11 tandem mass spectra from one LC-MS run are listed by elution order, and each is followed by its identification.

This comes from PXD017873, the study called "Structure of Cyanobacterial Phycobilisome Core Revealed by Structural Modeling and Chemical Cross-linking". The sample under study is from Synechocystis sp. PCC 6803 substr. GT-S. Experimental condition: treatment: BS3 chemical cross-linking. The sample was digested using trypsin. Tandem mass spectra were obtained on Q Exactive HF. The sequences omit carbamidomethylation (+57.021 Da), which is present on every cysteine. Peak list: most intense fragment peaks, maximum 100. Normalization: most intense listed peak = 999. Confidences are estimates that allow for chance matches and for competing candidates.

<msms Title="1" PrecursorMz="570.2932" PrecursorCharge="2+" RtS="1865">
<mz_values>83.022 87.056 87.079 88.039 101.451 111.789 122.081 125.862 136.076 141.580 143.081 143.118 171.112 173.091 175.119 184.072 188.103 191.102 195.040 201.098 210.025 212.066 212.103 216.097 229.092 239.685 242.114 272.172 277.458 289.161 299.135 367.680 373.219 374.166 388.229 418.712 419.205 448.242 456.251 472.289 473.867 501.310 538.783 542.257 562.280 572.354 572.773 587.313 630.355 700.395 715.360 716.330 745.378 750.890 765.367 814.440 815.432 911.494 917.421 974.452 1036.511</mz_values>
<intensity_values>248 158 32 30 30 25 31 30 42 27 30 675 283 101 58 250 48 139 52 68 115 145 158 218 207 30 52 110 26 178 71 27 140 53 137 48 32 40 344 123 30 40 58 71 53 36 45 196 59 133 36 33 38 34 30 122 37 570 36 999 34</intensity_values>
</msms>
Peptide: NNPNLDVTPR
Assignment confidence: 0.99
Precursor mass error: -1.1 ppm
Bonds covered: 8 of 9
Residues whose order the peaks leave open: none
Peak identities: 911.49 [y8] | 456.25 [y8^2+] | 229.09 [b2] | 587.31 [y5] | 87.06 [a1] | 212.07 [b2-NH3] | 373.22 [y3] | 700.40 [y6] | 472.29 [y4] | 814.44 [y7] | 272.17 [y2] | 201.10 [a2] | 175.12 [y1] | 88.04 [imm(D)]

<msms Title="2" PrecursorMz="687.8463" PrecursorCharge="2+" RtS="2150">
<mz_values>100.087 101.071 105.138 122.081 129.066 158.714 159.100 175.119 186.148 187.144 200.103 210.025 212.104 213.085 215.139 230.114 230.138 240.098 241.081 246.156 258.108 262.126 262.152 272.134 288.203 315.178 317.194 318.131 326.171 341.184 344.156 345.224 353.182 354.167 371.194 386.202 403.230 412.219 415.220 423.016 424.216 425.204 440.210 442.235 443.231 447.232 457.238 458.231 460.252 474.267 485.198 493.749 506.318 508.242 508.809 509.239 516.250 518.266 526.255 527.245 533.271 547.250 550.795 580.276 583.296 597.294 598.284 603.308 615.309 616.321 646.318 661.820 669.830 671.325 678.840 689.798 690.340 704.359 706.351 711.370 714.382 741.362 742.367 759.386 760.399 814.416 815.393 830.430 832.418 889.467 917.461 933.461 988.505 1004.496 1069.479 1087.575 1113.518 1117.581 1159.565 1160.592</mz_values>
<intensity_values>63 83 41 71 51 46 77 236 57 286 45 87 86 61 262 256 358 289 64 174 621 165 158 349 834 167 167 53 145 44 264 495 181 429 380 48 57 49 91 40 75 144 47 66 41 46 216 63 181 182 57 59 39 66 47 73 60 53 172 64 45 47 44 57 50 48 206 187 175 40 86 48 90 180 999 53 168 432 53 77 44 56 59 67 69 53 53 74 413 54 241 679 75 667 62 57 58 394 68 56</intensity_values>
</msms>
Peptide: QEIATQTEADLR
Assignment confidence: 0.99
Precursor mass error: -0.5 ppm
Bonds covered: 10 of 11
Residues whose order the peaks leave open: Q1-E2
Peak identities: 678.84 [precursor-H2O^2+] | 288.20 [y2] | 933.46 [y8] | 1004.50 [y9] | 258.11 [b2] | 704.36 [y6] | 354.17 [b3-NH3] | 832.42 [y7] | 1117.58 [y10] | 371.19 [b3] | 240.10 [b2-H2O] | 230.11 [a2] | 175.12 [y1] | 457.24 [y4-NH3] | 603.31 [y5] | 474.27 [y4] | 353.18 [b3-H2O] | 671.33 [b6] | 615.31 [y11-NH3^2+] | 526.26 [b5-NH3] | 425.20 [b4-NH3] | 415.22 [int EIAT] | 101.07 [a1] | 424.22 [b4-H2O] | 442.24 [b4] | 241.08 [b2-NH3] | 458.23 [y8-H2O^2+] | 1069.48 [b10-H2O] | 493.75 [y9-H2O^2+] | 403.23 [y3] | 814.42 [y7-H2O] | 815.39 [y7-NH3] | 386.20 [y3-NH3]

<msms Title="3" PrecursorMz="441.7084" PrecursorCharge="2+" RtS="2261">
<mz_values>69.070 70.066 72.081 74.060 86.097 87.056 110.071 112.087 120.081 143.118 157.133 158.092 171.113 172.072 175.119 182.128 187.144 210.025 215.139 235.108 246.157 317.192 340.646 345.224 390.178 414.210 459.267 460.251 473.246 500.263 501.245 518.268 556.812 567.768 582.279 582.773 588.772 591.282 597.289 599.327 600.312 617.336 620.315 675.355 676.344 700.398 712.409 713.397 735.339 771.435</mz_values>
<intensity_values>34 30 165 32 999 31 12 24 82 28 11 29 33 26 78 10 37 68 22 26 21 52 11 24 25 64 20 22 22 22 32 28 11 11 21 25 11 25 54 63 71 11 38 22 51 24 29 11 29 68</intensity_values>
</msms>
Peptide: FDFNSPR
Assignment confidence: 0.90
Precursor mass error: -1.0 ppm
Bonds covered: 4 of 6
Residues whose order the peaks leave open: N4-P6
Peak identities: 120.08 [imm(F)] | 175.12 [y1] | 620.32 [y5] | 87.06 [imm(N)] | 70.07 [imm(P)] | 158.09 [y1-NH3] | 735.34 [y6] | 235.11 [a2] | 112.09 [imm(R-NH3)] | 473.25 [y4]

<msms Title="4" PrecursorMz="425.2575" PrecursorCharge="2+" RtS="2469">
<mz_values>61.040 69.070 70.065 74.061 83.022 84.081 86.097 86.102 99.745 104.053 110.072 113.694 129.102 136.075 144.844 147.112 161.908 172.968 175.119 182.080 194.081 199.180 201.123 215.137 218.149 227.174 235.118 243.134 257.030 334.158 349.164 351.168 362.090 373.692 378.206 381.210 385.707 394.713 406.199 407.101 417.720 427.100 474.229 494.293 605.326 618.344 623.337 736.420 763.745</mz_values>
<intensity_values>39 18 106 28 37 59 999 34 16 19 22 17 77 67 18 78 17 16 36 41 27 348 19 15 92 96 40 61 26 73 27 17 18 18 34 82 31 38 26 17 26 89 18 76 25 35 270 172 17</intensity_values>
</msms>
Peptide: ILEIYAK
Assignment confidence: 0.99
Precursor mass error: -0.4 ppm
Bonds covered: 6 of 6
Residues whose order the peaks leave open: none
Peak identities: 86.10 [imm(L/I)] | 199.18 [a2] | 623.34 [y5] | 736.42 [y6] | 227.17 [b2] | 218.15 [y2] | 381.21 [y3] | 147.11 [y1] | 129.10 [y1-H2O] | 494.29 [y4] | 136.08 [imm(Y)] | 243.13 [int LE] | 84.08 [imm(K-NH3)] | 605.33 [y5-H2O] | 201.12 [y2-NH3] | 215.14 [int LE-CO]

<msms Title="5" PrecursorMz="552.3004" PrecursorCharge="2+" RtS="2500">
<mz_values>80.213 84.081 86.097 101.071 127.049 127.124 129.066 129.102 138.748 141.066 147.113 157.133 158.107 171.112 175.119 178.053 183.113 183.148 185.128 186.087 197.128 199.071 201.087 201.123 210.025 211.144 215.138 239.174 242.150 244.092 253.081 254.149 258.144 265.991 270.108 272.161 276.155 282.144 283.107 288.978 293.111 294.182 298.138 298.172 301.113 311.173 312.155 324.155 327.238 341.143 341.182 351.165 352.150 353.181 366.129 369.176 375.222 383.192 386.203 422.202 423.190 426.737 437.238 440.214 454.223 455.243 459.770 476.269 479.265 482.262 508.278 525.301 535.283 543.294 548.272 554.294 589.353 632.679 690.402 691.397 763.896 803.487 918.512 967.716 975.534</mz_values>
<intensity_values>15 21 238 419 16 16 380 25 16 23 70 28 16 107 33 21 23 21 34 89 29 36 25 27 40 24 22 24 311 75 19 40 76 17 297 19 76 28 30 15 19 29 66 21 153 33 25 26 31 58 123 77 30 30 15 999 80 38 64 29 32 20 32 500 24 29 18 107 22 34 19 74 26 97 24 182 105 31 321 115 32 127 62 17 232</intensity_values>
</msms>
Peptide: GAGDLTLTVEK
Assignment confidence: 0.99
Precursor mass error: -0.7 ppm
Bonds covered: 9 of 10
Residues whose order the peaks leave open: G1-A2
Peak identities: 101.07 [a2] | 129.07 [b2] | 690.40 [y6] | 86.10 [imm(L/I)] | 975.53 [y9] | 301.11 [b4] | 803.49 [y7] | 476.27 [y4] | 589.35 [y5] | 543.29 [precursor-H2O^2+] | 186.09 [b3] | 375.22 [y3] | 276.16 [y2] | 258.14 [y2-H2O] | 244.09 [int AGD] | 147.11 [y1] | 918.51 [y8] | 283.11 [b4-H2O] | 129.10 [y1-H2O] | 479.27 [y9-H2O^2+] | 84.08 [imm(K-NH3)]

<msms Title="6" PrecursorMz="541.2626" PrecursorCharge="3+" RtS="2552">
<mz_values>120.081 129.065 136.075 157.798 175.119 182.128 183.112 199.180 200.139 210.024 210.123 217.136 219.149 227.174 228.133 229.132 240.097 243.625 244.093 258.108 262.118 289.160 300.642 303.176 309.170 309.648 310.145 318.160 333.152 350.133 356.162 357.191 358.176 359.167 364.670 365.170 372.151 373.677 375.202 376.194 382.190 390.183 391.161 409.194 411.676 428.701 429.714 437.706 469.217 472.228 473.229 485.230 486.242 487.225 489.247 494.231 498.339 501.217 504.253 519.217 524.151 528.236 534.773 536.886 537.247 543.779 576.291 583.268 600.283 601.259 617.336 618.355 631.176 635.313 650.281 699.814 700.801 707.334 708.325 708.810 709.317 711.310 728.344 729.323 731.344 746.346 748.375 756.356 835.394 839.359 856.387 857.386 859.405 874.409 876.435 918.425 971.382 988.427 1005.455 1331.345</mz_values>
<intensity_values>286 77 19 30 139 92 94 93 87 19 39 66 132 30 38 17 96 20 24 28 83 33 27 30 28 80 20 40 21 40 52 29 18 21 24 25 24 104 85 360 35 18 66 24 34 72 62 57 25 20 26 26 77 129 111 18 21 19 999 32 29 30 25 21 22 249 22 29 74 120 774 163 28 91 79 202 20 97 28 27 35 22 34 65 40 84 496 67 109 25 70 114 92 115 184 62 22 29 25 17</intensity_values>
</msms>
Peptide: QVFNEQQMIQSNR
Assignment confidence: 0.99
Precursor mass error: -1.2 ppm
Bonds covered: 10 of 12
Residues whose order the peaks leave open: Q1-V2, E5-Q6
Peak identities: 504.25 [y4] | 617.34 [y5] | 748.38 [y6] | 376.19 [y3] | 120.08 [imm(F)] | 876.44 [y7] | 175.12 [y1] | 487.23 [y4-NH3] | 601.26 [b5-NH3] | 874.41 [b7] | 857.39 [b7-NH3] | 489.25 [b4] | 240.10 [int EQ-H2O] | 859.41 [y7-NH3] | 200.14 [a2] | 375.20 [b3] | 746.35 [b6] | 262.12 [int FN] | 486.24 [y4-H2O] | 600.28 [b5-H2O] | 856.39 [b7-H2O] | 391.16 [int FNE] | 729.32 [b6-NH3] | 429.71 [y7-H2O^2+] | 731.34 [y6-NH3] | 210.12 [b2-H2O] | 228.13 [b2] | 728.34 [b6-H2O] | 289.16 [y2] | 519.22 [int FNEQ] | 988.43 [b8-NH3] | 357.19 [b3-H2O] | 258.11 [int EQ] | 309.17 [y5^2+] | 1005.46 [b8] | 372.15 [int NEQ] | 244.09 [int NE] | 359.17 [y3-NH3] | 243.63 [y4-H2O^2+] | 358.18 [b3-NH3] | 494.23 [y8-NH3^2+]

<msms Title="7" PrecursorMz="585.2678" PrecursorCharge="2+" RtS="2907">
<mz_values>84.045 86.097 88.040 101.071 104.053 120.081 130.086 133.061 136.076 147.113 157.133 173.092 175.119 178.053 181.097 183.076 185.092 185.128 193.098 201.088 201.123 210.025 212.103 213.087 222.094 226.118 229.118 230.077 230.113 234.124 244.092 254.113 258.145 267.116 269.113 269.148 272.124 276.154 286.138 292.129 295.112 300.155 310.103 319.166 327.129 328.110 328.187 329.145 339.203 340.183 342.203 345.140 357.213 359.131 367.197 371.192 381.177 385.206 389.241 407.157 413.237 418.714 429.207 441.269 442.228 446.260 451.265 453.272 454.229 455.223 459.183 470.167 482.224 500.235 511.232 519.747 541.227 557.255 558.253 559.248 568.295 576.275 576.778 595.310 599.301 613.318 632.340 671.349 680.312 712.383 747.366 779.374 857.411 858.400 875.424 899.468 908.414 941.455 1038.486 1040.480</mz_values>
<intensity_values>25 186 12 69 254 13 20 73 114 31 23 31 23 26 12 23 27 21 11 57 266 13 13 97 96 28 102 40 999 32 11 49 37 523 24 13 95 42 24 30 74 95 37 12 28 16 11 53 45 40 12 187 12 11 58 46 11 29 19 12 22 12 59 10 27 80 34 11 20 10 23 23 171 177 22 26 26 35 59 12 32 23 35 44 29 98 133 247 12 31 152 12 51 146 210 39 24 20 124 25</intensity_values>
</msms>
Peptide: MYQDWGLEK
Assignment confidence: 0.99
Precursor mass error: -1.1 ppm
Bonds covered: 8 of 8
Residues whose order the peaks leave open: none
Peak identities: 267.12 [a2] | 104.05 [imm(M)] | 875.42 [y7] | 86.10 [imm(L/I)] | 747.37 [y6] | 858.40 [y7-NH3] | 632.34 [y5] | 1038.49 [y8] | 136.08 [imm(Y)] | 300.16 [int GLE] | 446.26 [y4] | 295.11 [b2] | 101.07 [imm(Q)] | 429.21 [y7-H2O^2+] | 857.41 [y7-H2O] | 276.15 [y2] | 258.15 [y2-H2O] | 147.11 [y1] | 519.75 [y8^2+] | 84.05 [imm(E-H2O)] | 511.23 [y8-NH3^2+] | 130.09 [y1-NH3] | 389.24 [y3] | 88.04 [imm(D)] | 407.16 [int YQD]

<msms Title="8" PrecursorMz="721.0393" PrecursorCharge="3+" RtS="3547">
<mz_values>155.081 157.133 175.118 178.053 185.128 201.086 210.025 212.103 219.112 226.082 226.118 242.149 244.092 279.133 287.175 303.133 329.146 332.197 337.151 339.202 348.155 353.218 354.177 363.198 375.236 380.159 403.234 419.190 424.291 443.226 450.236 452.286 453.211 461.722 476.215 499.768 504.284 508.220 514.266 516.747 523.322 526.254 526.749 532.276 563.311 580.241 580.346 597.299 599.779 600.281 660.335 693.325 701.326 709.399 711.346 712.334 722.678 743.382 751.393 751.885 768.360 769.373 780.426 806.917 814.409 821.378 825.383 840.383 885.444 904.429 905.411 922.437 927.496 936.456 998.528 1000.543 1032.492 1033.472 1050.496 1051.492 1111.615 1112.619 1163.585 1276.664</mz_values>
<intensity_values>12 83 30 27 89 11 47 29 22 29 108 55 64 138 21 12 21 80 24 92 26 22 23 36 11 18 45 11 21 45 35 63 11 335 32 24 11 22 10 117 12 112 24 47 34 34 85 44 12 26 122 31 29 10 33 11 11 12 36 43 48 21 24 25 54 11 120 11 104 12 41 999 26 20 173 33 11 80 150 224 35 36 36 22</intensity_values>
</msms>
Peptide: ALFAEQPQLIQPGGNAYTSR
Assignment confidence: 0.99
Precursor mass error: -0.1 ppm
Bonds covered: 15 of 19
Residues whose order the peaks leave open: A1-L2, P7-Q8, A16-Y17, T18-S19
Peak identities: 922.44 [y9] | 461.72 [y9^2+] | 998.53 [b9] | 1050.50 [y10] | 660.34 [b6] | 825.38 [y8] | 516.75 [y10-H2O^2+] | 226.12 [int QP] | 885.44 [b8] | 339.20 [int PQL] | 185.13 [b2] | 580.35 [int PQLIQ] | 157.13 [a2] | 1033.47 [y10-NH3] | 332.20 [b3] | 452.29 [int PQLI] | 242.15 [int QL] | 768.36 [y7] | 532.28 [b5] | 403.23 [b4] | 597.30 [y5] | 905.41 [y9-NH3] | 1163.59 [y11] | 1112.62 [b10 M+1] | 751.39 [y14^2+] | 363.20 [y3] | 1111.62 [b10] | 711.35 [y6] | 476.22 [int FAEQ] | 693.33 [y6-H2O] | 175.12 [y1] | 212.10 [int PGG] | 348.16 [int FAE] | 354.18 [int QPQ] | 219.11 [int FA] | 1276.66 [y12] | 329.15 [int AEQ] | 155.08 [int PG] | 904.43 [y9-H2O] | 453.21 [y9-NH3^2+] | 1032.49 [y10-H2O] | 375.24 [a4] | 201.09 [int AE] | 504.28 [a5] | 514.27 [b5-H2O]

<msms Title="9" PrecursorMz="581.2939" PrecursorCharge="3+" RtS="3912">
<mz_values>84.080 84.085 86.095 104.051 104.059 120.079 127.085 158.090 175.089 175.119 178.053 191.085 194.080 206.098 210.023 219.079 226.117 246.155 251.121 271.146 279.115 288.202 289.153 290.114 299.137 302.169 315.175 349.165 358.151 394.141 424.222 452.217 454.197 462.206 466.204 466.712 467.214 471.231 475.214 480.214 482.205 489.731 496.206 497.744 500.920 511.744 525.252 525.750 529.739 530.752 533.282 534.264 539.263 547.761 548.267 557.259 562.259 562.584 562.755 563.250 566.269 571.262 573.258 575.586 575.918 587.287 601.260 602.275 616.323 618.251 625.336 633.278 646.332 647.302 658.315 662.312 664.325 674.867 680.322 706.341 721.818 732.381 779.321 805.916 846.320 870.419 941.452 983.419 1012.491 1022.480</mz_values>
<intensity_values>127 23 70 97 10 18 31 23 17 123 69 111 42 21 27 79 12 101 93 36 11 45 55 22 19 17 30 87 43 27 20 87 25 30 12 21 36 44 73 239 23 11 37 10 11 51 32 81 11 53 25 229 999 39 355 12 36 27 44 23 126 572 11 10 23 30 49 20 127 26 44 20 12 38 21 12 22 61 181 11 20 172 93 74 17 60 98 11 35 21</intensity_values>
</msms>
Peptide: MFDVFTRVVSQADAR
Assignment confidence: 0.99
Precursor mass error: -1.1 ppm
Bonds covered: 7 of 14
Residues whose order the peaks leave open: F5-V9, S10-D13
Peak identities: 732.38 [y13^2+] | 616.32 [y11-H2O^2+] | 175.12 [y1] | 246.16 [y2] | 104.05 [imm(M)] | 251.12 [a2] | 805.92 [y14^2+] | 674.87 [y12^2+] | 625.34 [y11^2+] | 647.30 [y6] | 394.14 [b3] | 158.09 [y1-NH3] | 120.08 [imm(F)] | 279.12 [b2]

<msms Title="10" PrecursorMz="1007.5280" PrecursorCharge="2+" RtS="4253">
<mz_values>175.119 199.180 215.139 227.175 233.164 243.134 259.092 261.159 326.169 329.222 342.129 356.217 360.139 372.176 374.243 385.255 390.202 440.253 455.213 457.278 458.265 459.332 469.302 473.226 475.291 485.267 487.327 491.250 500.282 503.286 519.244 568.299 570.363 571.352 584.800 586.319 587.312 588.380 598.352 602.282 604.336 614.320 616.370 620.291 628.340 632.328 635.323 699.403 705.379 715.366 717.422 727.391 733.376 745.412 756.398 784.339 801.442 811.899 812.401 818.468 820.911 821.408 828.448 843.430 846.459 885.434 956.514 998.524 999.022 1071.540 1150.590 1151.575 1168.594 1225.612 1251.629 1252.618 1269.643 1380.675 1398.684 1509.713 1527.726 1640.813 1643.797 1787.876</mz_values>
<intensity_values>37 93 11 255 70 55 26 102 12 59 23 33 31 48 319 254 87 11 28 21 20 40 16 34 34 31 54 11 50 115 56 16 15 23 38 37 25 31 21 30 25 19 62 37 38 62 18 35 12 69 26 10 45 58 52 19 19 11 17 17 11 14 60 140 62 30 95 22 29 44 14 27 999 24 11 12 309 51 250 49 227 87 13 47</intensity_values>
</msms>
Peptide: ILFLEETPDLSQQDPIR
Assignment confidence: 0.99
Precursor mass error: -0.2 ppm
Bonds covered: 14 of 16
Residues whose order the peaks leave open: P15-I16
Peak identities: 1168.59 [y10] | 374.24 [b3] | 1269.64 [y11] | 227.18 [b2] | 385.26 [y3] | 1398.68 [y12] | 1527.73 [y13] | 843.43 [y7] | 503.29 [int LFLE] | 261.16 [int LF] | 956.51 [y8] | 199.18 [a2] | 1640.81 [y14] | 390.20 [int FLE] | 233.16 [int LF-CO] | 616.37 [b5] | 846.46 [b7] | 828.45 [b7-H2O] | 745.41 [b6] | 519.24 [int FLEE] | 243.13 [int LE] | 487.33 [b4] | 756.40 [y6] | 1380.68 [y12-H2O] | 500.28 [y4] | 1509.71 [y13-H2O] | 372.18 [int LEE] | 1787.88 [y15] | 1071.54 [y9] | 459.33 [a4] | 628.34 [y5] | 584.80 [y10^2+] | 175.12 [y1] | 473.23 [int LEET] | 360.14 [int EET] | 885.43 [y15-H2O^2+] | 999.02 [precursor-NH3^2+] | 1151.58 [y10-NH3] | 259.09 [int EE] | 717.42 [a6] | 342.13 [int EET-H2O] | 998.52 [precursor-H2O^2+] | 635.32 [y11^2+] | 818.47 [a7] | 812.40 [y14-NH3^2+] | 1150.59 [y10-H2O] | 821.41 [y14^2+ M+1] | 326.17 [int PDL] | 1252.62 [y11-NH3] | 215.14 [int LE-CO] | 811.90 [y14-H2O^2+] | 1251.63 [y11-H2O] | 820.91 [y14^2+]

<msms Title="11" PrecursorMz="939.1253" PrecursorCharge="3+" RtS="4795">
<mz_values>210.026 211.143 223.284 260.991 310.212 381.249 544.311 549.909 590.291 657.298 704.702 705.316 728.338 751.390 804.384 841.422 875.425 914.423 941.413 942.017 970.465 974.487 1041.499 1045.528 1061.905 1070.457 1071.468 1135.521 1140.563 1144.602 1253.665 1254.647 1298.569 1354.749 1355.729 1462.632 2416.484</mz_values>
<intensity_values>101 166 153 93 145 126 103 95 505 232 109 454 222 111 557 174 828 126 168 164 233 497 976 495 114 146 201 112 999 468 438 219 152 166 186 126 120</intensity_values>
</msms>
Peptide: FQM(ox)SFQDGLIDYPIVAVAVDGEQTR
Assignment confidence: 0.90
Precursor mass error: +0.2 ppm
Bonds covered: 10 of 24
Residues whose order the peaks leave open: F1-L9, I10-D11, P13-I14, G21-R25
Peak identities: 875.43 [y8] | 804.38 [y7] | 590.29 [y5] | 974.49 [y9] | 1045.53 [y10] | 1144.60 [y11] | 705.32 [y6] | 211.14 [int PI] | 1354.75 [y13] | 1298.57 [b11] | 1070.46 [b9] | 310.21 [int PIV] | 381.25 [int PIVA]